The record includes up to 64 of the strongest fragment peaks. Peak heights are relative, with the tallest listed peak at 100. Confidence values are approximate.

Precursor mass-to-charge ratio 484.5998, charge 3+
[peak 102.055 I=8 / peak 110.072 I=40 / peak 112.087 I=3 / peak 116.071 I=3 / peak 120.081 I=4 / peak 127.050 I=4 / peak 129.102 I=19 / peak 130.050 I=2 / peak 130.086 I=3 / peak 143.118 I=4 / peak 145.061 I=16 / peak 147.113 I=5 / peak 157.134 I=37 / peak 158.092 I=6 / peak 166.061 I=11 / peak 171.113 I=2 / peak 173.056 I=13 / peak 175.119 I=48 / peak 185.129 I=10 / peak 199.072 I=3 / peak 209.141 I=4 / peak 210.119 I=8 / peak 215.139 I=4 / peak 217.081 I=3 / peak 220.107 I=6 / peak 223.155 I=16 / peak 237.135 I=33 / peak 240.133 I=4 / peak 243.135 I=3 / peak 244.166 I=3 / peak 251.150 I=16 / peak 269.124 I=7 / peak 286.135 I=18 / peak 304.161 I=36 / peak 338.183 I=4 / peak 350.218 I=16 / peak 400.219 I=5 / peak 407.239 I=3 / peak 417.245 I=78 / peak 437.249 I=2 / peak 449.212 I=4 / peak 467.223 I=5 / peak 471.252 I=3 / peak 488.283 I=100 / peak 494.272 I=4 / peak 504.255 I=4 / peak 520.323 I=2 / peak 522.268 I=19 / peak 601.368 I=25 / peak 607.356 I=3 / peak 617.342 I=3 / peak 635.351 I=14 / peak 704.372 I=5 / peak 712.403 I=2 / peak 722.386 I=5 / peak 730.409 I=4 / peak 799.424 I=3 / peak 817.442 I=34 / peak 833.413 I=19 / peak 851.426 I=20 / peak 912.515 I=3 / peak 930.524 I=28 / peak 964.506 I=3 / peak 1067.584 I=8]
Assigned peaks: y(1)+ 175.119, y(2)+ 304.161, y(3)+ 417.245, y(4)+ 488.283, y(5)+ 601.368, y(6)+ 730.409, y(7)+ 817.442, y(8)+ 930.524, y(9)+ 1067.584, b(2)+ 173.056, b(5)+ 522.268, b(6)+ 635.351, b(7)+ 722.386, b(8)+ 851.426, b(9)+ 964.506, y(1)-NH3+ 158.092, y(3)-NH3+ 400.219, y(4)-NH3+ 471.252, y(6)-H2O+ 712.403, y(7)-H2O+ 799.424, y(8)-H2O+ 912.515, b(5)-H2O+ 504.255, b(6)-H2O+ 617.342, b(7)-H2O+ 704.372, b(8)-H2O+ 833.413, a(2)+ 145.061, a(5)+ 494.272, a(6)+ 607.356, int. GL-CO 143.118, int. LA-CO 157.134, int. GL 171.113, int. LA 185.129, int. SE-H2O 199.072, int. VH-CO 209.141, int. EL-CO 215.139, int. SE 217.081, int. HI-CO 223.155, int. VH 237.135, int. EL 243.135, int. HI 251.150, int. HIS 338.183, int. LVH 350.218, int. GLVH 407.239, int. VHIS 437.249, int. HISE 467.223, immonium E 102.055, immonium H 110.072, immonium R-NH3 112.087
Match: DGLVHISELALER (confident)
PTMs: none | Formula: C63H106N18O21 | Monoisotopic mass: 1450.7780 Da | Precursor error: -0.3 ppm | Explained intensity: 88% | Backbone bonds with an ion: 10 of 12 | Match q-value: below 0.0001 | Neutral mass: 1450.778 Da

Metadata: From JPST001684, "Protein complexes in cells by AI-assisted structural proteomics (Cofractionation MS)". Sample organism: Bacillus subtilis subsp. subtilis str. 168. Sample conditions: strain: 168. Peptides were generated by digestion with trypsin. Mass spectrometer used: Q Exactive.